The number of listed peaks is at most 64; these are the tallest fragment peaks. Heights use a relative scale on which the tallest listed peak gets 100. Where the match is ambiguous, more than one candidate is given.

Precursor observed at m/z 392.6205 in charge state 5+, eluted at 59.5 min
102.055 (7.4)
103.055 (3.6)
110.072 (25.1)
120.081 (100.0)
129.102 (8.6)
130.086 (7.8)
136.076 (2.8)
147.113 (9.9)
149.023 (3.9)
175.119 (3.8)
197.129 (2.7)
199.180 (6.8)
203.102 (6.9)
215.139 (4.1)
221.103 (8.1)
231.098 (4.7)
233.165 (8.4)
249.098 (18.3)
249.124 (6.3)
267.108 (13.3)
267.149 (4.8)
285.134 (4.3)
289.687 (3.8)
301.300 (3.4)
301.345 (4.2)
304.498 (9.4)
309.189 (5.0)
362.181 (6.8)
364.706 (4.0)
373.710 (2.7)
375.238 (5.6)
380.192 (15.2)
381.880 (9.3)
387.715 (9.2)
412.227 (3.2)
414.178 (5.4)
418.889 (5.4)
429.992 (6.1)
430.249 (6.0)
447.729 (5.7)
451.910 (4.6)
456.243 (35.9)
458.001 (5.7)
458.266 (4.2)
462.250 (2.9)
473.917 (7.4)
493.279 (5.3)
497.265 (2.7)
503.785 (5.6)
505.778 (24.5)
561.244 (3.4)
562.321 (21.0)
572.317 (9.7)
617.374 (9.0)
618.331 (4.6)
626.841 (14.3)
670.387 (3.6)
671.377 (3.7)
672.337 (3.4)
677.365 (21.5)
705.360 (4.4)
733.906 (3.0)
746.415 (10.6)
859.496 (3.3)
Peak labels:
| m/z | ion |
|---|---|
| 175.119 | y1 +R |
| 375.238 | y3 +VT |
| 387.715 | y6^2 +QRD |
| 456.243 | y7^2 +H |
| 304.498 | y7^3 |
| 505.778 | y8^2 +V |
| 562.321 | y9^2 +L |
| 626.841 | y10^2 +E |
| 677.365 | y11^2 +T |
| 451.910 | y11^3 |
| 733.906 | y12^2 +I |
| 380.192 | b3 +LEH |
| 493.279 | b4 +L |
| 447.729 | y7-NH3^2 |
| 497.265 | y8-NH3^2 |
| 618.331 | y10-NH3^2 |
| 362.181 | b3-H2O |
| 215.139 | a2 |
| 102.055 | imm. E |
| 110.072 | imm. H |
Assignment: LEHLITELVHQRDVTR
How sure: 0.99
Mods: none | Formula: C85H143N27O26 | Precursor mass error: -1.9 ppm | Backbone bonds with an ion: 10 of 15 | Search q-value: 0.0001 | Source protein: Cytoplasmic dynein 1 heavy chain 1 (Dync1h1, Q9JHU4) | Measured neutral mass: 1958.066 Da

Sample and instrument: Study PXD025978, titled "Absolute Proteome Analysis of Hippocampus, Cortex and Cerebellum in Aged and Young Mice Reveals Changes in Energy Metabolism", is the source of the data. Sample: Mus musculus. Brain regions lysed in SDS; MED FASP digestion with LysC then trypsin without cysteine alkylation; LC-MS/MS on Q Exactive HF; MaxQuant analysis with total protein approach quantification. Experimental condition: strain: C57BL/10J; extract: SDS lysate, MED FASP LysC and trypsin digest. The proteins underwent trypsin digestion. The instrument was Q Exactive HF, and the fragmentation method was HCD.